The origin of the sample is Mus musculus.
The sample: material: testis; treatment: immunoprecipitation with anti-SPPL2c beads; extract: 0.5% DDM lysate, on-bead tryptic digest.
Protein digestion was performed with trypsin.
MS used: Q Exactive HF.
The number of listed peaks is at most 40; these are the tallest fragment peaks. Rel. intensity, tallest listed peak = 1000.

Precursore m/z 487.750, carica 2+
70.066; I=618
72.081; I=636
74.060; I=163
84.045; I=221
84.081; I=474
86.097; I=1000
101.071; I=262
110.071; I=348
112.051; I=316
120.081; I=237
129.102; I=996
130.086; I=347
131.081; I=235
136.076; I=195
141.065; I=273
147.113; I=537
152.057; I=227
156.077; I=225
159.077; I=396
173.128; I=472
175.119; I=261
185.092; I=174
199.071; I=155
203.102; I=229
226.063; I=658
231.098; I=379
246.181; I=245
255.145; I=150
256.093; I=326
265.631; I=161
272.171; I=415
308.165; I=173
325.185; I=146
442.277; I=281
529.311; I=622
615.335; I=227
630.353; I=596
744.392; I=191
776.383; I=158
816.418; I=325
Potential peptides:
#1 GTDATSAVPR, probability 99%
Modified residues: none
Formula: C39H67N13O16
Calculated monoisotopic mass: 973.4829 Da
Matched intensity: 38%
Cleavages seen: 6 of 9
Fragment assignments:
70.066; I=618 [immonium P]
72.081; I=636 [immonium V]
74.060; I=163 [immonium T]
84.045; I=221 [unknown]
84.081; I=474 [unknown]
86.097; I=1000 [unknown]
101.071; I=262 [unknown]
110.071; I=348 [unknown]
112.051; I=316 [unknown]
120.081; I=237 [unknown]
129.102; I=996 [unknown]
130.086; I=347 [unknown]
131.081; I=235 [a(2)]
136.076; I=195 [unknown]
141.065; I=273 [b(2)-18]
147.113; I=537 [unknown]
152.057; I=227 [unknown]
156.077; I=225 [unknown]
159.077; I=396 [b(2)]
173.128; I=472 [unknown]
175.119; I=261 [y(1)]
185.092; I=174 [unknown]
199.071; I=155 [unknown]
203.102; I=229 [unknown]
226.063; I=658 [unknown]
231.098; I=379 [unknown]
246.181; I=245 [unknown]
255.145; I=150 [y(2)-17]
256.093; I=326 [b(3)-18]
265.631; I=161 [unknown]
272.171; I=415 [y(2)]
308.165; I=173 [unknown]
325.185; I=146 [unknown]
442.277; I=281 [y(4)]
529.311; I=622 [y(5)]
615.335; I=227 [unknown]
630.353; I=596 [y(6)]
744.392; I=191 [unknown]
776.383; I=158 [unknown]
816.418; I=325 [y(8)]